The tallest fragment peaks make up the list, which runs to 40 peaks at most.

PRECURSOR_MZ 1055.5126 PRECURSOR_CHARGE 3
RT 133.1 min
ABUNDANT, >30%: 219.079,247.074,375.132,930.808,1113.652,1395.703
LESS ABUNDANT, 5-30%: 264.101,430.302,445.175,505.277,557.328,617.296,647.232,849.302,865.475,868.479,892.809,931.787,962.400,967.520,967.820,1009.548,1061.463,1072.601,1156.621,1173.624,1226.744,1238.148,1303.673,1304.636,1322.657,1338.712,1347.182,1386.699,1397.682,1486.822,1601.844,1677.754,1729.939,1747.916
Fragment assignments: y4 (430.302) | y10 (1113.652) | y10^2+ (557.328) | y11 +L (1226.744) | y13 +ME (1486.822) | y14 +D (1601.844) | y15 +K (1729.939) | y15^2+ (865.475) | y19^2+ (1072.601) | y21^2+ +SD (1173.624) | y22^2+ +E (1238.148) | y23^2+ +M (1303.673) | y24^2+ +S (1347.182) | y25^2+ +P (1395.703) | y25^3+ (930.808) | b2 +DM (247.074) | b3 +Q (375.132) | y25-18^2+ (1386.699) | a2 (219.079) | internal PSME (445.175) | internal PSMESD (647.232)
Call: DMQPSMESDMALVKDMELPTEKEVALVK (highly likely)
Chemical formula: C134H226N32O47S4
Theoretical neutral mass: 3163.5161 Da
Precursor error: -0.0 ppm
Cleavages seen: 13 of 27
Organism: Homo sapiens
Stretches of unproven order: D1-M2, S8-D9, M10-V13, M16-E17, P19-V24, A25-K28

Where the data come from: Organisms in this study: Homo sapiens and Mus musculus. Peptides were produced with trypsin as the protease. Data acquired on Q Exactive.